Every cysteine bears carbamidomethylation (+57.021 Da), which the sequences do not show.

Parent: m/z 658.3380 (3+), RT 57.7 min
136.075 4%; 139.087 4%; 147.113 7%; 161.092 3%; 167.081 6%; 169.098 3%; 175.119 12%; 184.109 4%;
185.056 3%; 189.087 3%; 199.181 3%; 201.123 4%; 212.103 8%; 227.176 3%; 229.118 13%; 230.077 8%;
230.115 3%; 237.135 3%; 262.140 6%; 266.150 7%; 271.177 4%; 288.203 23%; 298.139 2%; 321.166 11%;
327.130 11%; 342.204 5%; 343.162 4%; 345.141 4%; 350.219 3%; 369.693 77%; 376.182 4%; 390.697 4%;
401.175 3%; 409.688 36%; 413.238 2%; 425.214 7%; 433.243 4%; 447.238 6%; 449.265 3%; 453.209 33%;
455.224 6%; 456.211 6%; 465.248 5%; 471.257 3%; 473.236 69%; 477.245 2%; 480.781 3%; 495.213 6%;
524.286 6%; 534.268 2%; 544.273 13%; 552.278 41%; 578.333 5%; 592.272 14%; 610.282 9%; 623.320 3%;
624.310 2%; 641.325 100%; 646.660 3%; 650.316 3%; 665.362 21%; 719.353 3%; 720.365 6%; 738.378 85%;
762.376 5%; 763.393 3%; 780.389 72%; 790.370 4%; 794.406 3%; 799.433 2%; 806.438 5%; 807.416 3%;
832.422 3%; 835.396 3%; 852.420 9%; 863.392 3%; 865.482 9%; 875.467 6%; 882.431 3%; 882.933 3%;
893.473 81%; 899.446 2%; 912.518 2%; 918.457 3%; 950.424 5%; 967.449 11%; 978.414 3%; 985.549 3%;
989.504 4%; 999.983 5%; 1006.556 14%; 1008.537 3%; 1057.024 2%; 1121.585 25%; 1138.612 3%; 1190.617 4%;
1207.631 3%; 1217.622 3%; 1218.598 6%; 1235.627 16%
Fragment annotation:
- 147.113: y1
- 262.140: y2
- 376.182: y3
- 473.236: y4
- 544.273: y5
- 641.325: y6
- 321.166: y6++
- 738.378: y7
- 369.693: y7++
- 852.420: y8
- 967.449: y9
- 453.209: b4
- 552.278: b5
- 665.362: b6
- 780.389: b7
- 390.697: b7++
- 893.473: b8
- 447.238: b8++
- 1006.556: b9
- 1121.585: b10
- 1235.627: b11
- 455.224: y4-H2O
- 456.211: y4-NH3
- 623.320: y6-H2O
- 720.365: y7-H2O
- 835.396: y8-NH3
- 950.424: y9-NH3
- 185.056: b2-H2O
- 298.139: b3-H2O
- 534.268: b5-H2O
- 762.376: b7-H2O
- 875.467: b8-H2O
- 1217.622: b11-H2O
- 1218.598: b11-NH3
- 425.214: a4
- 524.286: a5
- 865.482: a8
- 1207.631: a11
- 169.098: int(PA)
- 184.109: int(NP-CO)
- 199.181: int(LL-CO)
- 201.123: int(SL)
- 212.103: int(NP)
- 227.176: int(LL)
- 229.118: int(LD)
- 230.077: int(DN)
- 237.135: int(HV)
- 266.150: int(PPA)
- 327.130: int(DNP)
- 342.204: int(LDL)
- 343.162: int(LDN)
- 350.219: int(LHV)
- 465.248: int(HVLD)
- 477.245: int(PPAPN)
- 495.213: int(PAPND)
- 592.272: int(PPAPND)
First choice: DSLHVLDLLDNPPAPNDK (confident)
Mods: none; Theoretical neutral mass: 1971.9902 Da; Mass error: +1.0 ppm; Backbone bonds with an ion: 14 of 17; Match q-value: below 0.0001; From protein: DUF1778 domain-containing protein (GPY51_09385, A0A6L9JLN0); Residues: 63-80; Organism: Photorhabdus laumondii; Order not shown by the fragments: D1-H4

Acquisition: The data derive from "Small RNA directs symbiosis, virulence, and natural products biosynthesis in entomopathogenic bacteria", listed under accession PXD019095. The sample originates from Photorhabdus laumondii. Digestion protease: trypsin. The mass spectrometer was Q Exactive.